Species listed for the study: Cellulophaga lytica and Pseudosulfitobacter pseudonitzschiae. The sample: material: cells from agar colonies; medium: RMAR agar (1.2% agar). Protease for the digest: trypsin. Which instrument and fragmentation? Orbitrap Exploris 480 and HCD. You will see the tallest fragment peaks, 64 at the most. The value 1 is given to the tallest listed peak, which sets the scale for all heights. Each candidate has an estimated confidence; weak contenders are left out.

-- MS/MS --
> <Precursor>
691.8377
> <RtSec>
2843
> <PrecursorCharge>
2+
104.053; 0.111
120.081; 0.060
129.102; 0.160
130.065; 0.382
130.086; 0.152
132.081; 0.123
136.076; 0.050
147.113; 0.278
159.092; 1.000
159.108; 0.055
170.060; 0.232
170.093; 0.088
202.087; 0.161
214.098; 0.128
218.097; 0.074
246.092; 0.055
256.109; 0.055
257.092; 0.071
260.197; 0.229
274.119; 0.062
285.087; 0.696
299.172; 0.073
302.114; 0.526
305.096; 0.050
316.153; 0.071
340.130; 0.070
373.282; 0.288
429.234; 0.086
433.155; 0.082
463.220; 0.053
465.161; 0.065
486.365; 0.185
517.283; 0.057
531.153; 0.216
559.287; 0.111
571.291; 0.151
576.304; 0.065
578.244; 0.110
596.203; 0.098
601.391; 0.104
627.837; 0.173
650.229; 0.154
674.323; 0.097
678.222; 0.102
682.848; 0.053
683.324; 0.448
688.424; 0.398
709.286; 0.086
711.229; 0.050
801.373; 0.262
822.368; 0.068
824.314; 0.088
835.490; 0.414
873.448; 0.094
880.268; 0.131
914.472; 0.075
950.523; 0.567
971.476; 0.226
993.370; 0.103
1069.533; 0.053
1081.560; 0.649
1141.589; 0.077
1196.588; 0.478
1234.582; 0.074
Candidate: WDMDFSDILIK (prob. 99%)
Modified residues: none; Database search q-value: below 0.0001; Protein: DNA topoisomerase (ATP-hydrolyzing) (Celly_2984, F0RCR9); Residues: 631-641; Protein's organism: Cellulophaga lytica
Explained peaks: 104.053 imm M, 120.081 imm F, 129.102 y1-H2O, 130.086 y1-NH3, 147.113 y1, 159.092 imm W, 260.197 y2, 274.119 a2, 302.114 b2, 316.153 internal SDI, 373.282 y3, 429.234 internal SDIL, 433.155 b3, 463.220 internal FSDI, 465.161 internal DFSD, 486.365 y4, 601.391 y5, 683.324 parent-NH3^2, 688.424 y6, 835.490 y7, 950.523 y8, 1081.560 y9, 1196.588 y10